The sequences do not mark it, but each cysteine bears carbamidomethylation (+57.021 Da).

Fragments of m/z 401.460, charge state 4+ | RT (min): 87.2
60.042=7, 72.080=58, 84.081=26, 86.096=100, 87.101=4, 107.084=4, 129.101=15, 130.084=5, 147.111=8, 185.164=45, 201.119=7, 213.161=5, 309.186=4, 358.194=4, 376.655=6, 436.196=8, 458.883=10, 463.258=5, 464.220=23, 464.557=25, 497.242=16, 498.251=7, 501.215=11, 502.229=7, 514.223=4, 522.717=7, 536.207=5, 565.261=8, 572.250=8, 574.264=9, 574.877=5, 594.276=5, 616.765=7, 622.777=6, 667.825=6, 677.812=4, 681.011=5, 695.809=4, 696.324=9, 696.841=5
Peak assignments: nothing assigned
Peptide: unidentified
Observed mass: 1601.811 Da

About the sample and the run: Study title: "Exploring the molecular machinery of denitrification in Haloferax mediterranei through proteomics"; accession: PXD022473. This sample is of Haloferax mediterranei ATCC 33500 origin. Sample conditions: strain: R-4 (ATCC 33500); material: membrane fraction (detergent micelles); genotype: wild type; treatment: anaerobic with 50 mM nitrate (denitrifying); time: 6 days anaerobic incubation; medium: 20% salt water with 0.5% yeast extract; extract: Triton X-100 solubilised membrane proteins; method: reversed-phase peptide LC, positive ESI QTOF, Auto MS/MS. Proteolysis: trypsin. Frag. method: CID.